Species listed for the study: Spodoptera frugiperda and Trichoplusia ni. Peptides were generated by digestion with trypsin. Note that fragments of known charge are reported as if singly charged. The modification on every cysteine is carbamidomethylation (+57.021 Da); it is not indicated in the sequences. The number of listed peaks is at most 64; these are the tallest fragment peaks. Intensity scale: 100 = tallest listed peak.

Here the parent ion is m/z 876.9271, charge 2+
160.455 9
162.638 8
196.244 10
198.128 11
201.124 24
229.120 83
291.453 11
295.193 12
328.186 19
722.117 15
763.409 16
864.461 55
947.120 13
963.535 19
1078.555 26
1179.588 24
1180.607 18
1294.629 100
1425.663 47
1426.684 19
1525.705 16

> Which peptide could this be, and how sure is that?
{"VEVMDTDVTAQLFER": "99%"}

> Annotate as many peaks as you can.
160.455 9 ?
162.638 8 ?
196.244 10 ?
198.128 11 ?
201.124 24 a2
229.120 83 b2
291.453 11 ?
295.193 12 ?
328.186 19 b3
722.117 15 ?
763.409 16 y6
864.461 55 y7
947.120 13 ?
963.535 19 y8
1078.555 26 y9
1179.588 24 y10
1180.607 18 ?
1294.629 100 y11
1425.663 47 y12
1426.684 19 ?
1525.705 16 ?

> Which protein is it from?
Nuclear protein localization protein 4 homolog isoform X1 (LOC113494870, A0A7E5VLJ8, Trichoplusia ni), residues 20 to 34.